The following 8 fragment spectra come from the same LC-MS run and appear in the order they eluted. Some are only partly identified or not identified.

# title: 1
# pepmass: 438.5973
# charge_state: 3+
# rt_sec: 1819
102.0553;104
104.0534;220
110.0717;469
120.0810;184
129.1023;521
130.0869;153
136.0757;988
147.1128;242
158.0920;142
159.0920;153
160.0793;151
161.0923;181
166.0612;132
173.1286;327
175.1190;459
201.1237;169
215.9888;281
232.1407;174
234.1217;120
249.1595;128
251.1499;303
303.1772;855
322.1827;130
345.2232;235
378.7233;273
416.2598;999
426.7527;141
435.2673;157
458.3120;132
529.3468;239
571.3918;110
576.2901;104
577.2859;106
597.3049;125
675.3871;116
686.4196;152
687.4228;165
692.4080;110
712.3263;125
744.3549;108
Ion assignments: 175.1190 = y1 +R | 232.1407 = y2 +G | 303.1772 = y3 +A | 416.2598 = y4 +L | 529.3468 = y5 +L | 692.4080 = y6 +Y | 251.1499 = b2 +LH | 158.0920 = y1-NH3 | 675.3871 = y6-NH3 | 102.0553 = immonium E | 110.0717 = immonium H | 136.0757 = immonium Y
Sequences that fit:
- LHKIEYLLAGR at M+1 (prob. 0.99)
Formula: C61H101N17O15
Residues whose order the peaks leave open: L1-H2, K3-E5

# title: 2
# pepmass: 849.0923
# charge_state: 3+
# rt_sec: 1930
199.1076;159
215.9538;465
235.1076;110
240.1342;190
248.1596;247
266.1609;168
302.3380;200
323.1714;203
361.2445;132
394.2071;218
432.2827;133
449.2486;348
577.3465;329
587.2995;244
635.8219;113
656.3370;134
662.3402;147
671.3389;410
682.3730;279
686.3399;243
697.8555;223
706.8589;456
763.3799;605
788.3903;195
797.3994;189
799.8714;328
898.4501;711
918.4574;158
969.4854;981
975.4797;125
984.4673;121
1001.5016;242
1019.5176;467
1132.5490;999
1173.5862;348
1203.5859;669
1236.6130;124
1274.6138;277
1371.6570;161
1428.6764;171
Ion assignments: 248.1596 = y2 +TK | 361.2445 = y3 +L | 432.2827 = y4 +A | 682.3730 = y6 +SY | 797.3994 = y7 +D | 898.4501 = y8 +T | 969.4854 = y9 +A | 1132.5490 = y10 +Y | 1203.5859 = y11 +A | 1274.6138 = y12 +A | 1371.6570 = y13 +P | 686.3399 = y13 2+ | 1428.6764 = y14 +G | 763.3799 = y15 2+ +P | 984.4673 = y19 2+ | 199.1076 = b2 +TP | 449.2486 = b4 +LH | 577.3465 = b5 +K | 918.4574 = b8 +PED | 1019.5176 = b9 +T | 1173.5862 = b11 +PG | 587.2995 = b11 2+ | 635.8219 = b12 2+ +P | 671.3389 = b13 2+ +A | 706.8589 = b14 2+ +A | 788.3903 = b15 2+ +Y | 975.4797 = b19 2+ | 1001.5016 = b9-H2O | 662.3402 = b13-H2O 2+ | 697.8555 = b14-H2O 2+ | 235.1076 = internal-AY | 240.1342 = internal-PAA | 266.1609 = internal-HK | 323.1714 = internal-PGPA | 394.2071 = internal-PGPAA
Sequences that fit:
- TPLHKPEDTPGPAAYATDSYALTK at M+1 (prob. 0.99)
Formula: C114H174N28O38
Residues whose order the peaks leave open: T1-P2, L3-H4, P6-D8, T23-K24

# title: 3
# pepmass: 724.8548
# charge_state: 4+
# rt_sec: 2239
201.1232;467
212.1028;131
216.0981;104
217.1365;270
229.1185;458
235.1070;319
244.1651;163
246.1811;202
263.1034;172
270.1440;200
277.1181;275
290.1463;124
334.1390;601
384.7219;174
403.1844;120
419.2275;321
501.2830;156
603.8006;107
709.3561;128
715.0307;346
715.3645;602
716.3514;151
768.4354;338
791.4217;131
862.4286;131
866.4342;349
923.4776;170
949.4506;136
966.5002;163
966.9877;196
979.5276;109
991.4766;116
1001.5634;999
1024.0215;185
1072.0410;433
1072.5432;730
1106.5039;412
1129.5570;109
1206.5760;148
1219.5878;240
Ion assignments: 246.1811 = y2 +VK | 866.4342 = y15 2+ | 966.5002 = y17 2+ +SI | 1072.0410 = y19 2+ +PN | 715.0307 = y19 3+ | 1129.5570 = y20 2+ +N(deam) | 403.1844 = b4 | 270.1440 = b3-H2O | 715.3645 = y19 3+ isotope | 1072.5432 = y19 2+ isotope
Sequences that fit:
- SSIDFSN(deam)PNSIGSNRVELTHEAYEVK at M+2 (prob. 0.25)
- SSIDFSNPN(deam)SIGSNRVELTHEAYEVK at M+2 (prob. 0.20)
- SSIDFSNPNSIGSNRVELTHEAYEVK at M+3 (prob. 0.10)
- SSIDFSNPNSIGSN(deam)RVELTHEAYEVK at M+2 (prob. 0.05)

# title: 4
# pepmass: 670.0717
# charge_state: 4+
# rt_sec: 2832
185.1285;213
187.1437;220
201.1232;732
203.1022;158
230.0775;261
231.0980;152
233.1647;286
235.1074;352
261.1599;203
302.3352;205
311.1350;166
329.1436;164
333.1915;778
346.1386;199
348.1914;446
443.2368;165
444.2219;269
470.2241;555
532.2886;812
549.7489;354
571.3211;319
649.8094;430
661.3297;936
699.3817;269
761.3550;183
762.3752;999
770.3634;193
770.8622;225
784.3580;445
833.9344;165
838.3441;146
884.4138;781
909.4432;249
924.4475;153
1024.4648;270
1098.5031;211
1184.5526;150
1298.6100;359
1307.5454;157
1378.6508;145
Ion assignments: 333.1915 = y2 +WK | 532.2886 = y4 +AQ | 661.3297 = y5 +E | 762.3752 = y6 +T | 909.4432 = y7 +F | 1024.4648 = y8 +D | 1378.6508 = y12 | 201.1232 = b2 +SI | 348.1914 = b3 +F | 1184.5526 = b10 | 1298.6100 = b11 +N | 649.8094 = b11 2+ | 770.3634 = b14 2+ +PSG | 884.4138 = b16 2+ +ID | 443.2368 = y3-H2O | 444.2219 = y3-NH3 | 761.3550 = b14-H2O 2+ | 203.1022 = internal-TE-CO | 231.0980 = internal-TE | 233.1647 = internal-IF-CO | 261.1599 = internal-IF | 311.1350 = internal-EAQ-H2O | 329.1436 = internal-EAQ | 470.2241 = internal-PSGID | 770.8622 = b14 2+ isotope
Sequences that fit:
- SIFLFHAC(cam)AHNPSGIDFTEAQWK at M+1 (prob. 0.99)
Formula: C123H174N32O34S
Residues whose order the peaks leave open: S1-I2, L4-H10, P12-G14, A20-Q21, W22-K23

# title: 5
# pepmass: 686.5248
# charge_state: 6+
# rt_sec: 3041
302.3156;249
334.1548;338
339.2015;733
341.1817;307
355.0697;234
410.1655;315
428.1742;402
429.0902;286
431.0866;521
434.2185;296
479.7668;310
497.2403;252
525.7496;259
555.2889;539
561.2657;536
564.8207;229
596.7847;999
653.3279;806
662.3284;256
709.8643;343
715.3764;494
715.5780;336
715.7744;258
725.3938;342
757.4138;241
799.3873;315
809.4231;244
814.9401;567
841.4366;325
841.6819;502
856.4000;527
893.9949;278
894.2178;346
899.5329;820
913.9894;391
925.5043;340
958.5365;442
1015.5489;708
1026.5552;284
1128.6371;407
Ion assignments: 434.2185 = y3 +C(cam)VR | 662.3284 = y5 +LD | 799.3873 = y6 +H | 856.4000 = y7 +G | 497.2403 = y8 2+ +H | 525.7496 = y9 2+ +G | 561.2657 = y10 2+ +A | 596.7847 = y11 2+ +A | 653.3279 = y12 2+ +L | 709.8643 = y13 2+ +I | 814.9401 = y15 2+ +PL | 913.9894 = y17 2+ +PT | 1026.5552 = y19 2+ +PK | 757.4138 = y21 3+ +AF | 428.1742 = b4 | 410.1655 = b4-H2O | 339.2015 = internal-PQI
Sequences that fit:
- DSPQIPIEGQIHFGWHAFPKPTPLILAAGHGHLDC(cam)VR at M+2 (prob. 0.90)
Formula: C189H283N53O49S
Residues whose order the peaks leave open: D1-Q4, I5-H16, A17-F18, P19-K20, P21-T22, P23-L24, L33-D34, C35-R37

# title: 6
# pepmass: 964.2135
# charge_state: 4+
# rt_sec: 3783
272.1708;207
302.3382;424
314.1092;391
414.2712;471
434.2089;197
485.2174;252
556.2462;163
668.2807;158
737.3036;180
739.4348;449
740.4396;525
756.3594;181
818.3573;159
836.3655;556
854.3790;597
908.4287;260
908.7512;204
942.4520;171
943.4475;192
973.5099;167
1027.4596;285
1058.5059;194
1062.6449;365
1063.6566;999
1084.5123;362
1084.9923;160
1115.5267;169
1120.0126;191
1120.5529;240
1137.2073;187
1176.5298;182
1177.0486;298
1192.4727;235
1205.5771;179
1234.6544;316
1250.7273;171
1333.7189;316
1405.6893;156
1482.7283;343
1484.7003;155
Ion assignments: 272.1708 = y2 +PR | 1234.6544 = y12 | 1333.7189 = y13 +V | 1058.5059 = y20 2+ | 1192.4727 = b11
Sequences that fit:
- VISATEC(cam)NDSDIFTAISTC(cam)DGYVVTAVNAAINAHPR at M+1 (prob. 0.60)

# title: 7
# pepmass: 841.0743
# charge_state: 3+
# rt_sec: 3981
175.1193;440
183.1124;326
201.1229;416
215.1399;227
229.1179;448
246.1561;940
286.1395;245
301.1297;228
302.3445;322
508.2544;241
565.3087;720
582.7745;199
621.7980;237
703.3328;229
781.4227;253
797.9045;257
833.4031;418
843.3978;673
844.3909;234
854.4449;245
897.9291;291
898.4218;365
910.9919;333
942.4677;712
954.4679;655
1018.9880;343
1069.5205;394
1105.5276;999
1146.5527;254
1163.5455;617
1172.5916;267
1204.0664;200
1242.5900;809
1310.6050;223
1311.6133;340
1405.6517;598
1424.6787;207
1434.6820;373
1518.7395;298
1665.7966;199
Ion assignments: 175.1193 = y1 +R | 565.3087 = y4 +NYI | 843.3978 = y6 +YD | 942.4677 = y7 +V | 1105.5276 = y8 +Y | 1242.5900 = y9 +H | 621.7980 = y9 2+ | 1405.6517 = y10 +Y | 703.3328 = y10 2+ | 1518.7395 = y11 +L | 1665.7966 = y12 +F | 833.4031 = y12 2+ | 897.9291 = y13 2+ +E | 954.4679 = y14 2+ +L | 1018.9880 = y15 2+ +E | 1069.5205 = y16 2+ +T | 1146.5527 = y18 2+ +GP | 1204.0664 = y19 2+ +D | 229.1179 = b2 +LD | 286.1395 = b3 +G | 201.1229 = a2 | 301.1297 = internal-YH
Sequences that fit:
- LDGPTELEFLYHYVYDNYIR at M+1 (prob. 0.99)
Formula: C119H166N26O35
Residues whose order the peaks leave open: Y15-D16, N17-I19

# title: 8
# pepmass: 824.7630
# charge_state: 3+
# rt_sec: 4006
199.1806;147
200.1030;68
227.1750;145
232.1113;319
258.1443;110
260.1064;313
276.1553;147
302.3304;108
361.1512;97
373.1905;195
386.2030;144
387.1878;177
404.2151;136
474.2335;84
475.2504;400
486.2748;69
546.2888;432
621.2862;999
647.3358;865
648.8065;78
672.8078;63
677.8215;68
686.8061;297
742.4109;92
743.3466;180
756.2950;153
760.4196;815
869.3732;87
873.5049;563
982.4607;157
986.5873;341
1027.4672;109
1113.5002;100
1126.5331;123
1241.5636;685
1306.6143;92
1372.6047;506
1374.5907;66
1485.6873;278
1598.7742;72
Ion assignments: 276.1553 = y2 +EK | 404.2151 = y3 +Q | 475.2504 = y4 +A | 546.2888 = y5 +A | 647.3358 = y6 +T | 760.4196 = y7 +L | 873.5049 = y8 +L | 986.5873 = y9 +L | 260.1064 = b2 +C(cam)V | 373.1905 = b3 +L | 486.2748 = b4 +I | 1027.4672 = b9 | 1126.5331 = b10 +V | 1241.5636 = b11 +D | 621.2862 = b11 2+ | 1372.6047 = b12 +M | 686.8061 = b12 2+ | 1485.6873 = b13 +L | 743.3466 = b13 2+ | 1598.7742 = b14 +L | 258.1443 = y2-H2O | 386.2030 = y3-H2O | 387.1878 = y3-NH3 | 742.4109 = y7-H2O | 232.1113 = a2 | 199.1806 = internal-LI-CO | 200.1030 = internal-AQ | 227.1750 = internal-LI
Sequences that fit:
- C(cam)VLITGHDMVDMLLLLTAAQEK at M+1 (prob. 0.99)
Formula: C107H183N27O33S3
Residues whose order the peaks leave open: C1-V2, T5-M9, E21-K22

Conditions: The biological source of the sample is Giardia duodenalis assemblage B. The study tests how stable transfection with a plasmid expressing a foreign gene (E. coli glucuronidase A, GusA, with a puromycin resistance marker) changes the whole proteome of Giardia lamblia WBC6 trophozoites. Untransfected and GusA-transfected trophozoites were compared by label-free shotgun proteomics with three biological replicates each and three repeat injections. The protease used was trypsin. Fragmentation: HCD; instrument: Q Exactive HF.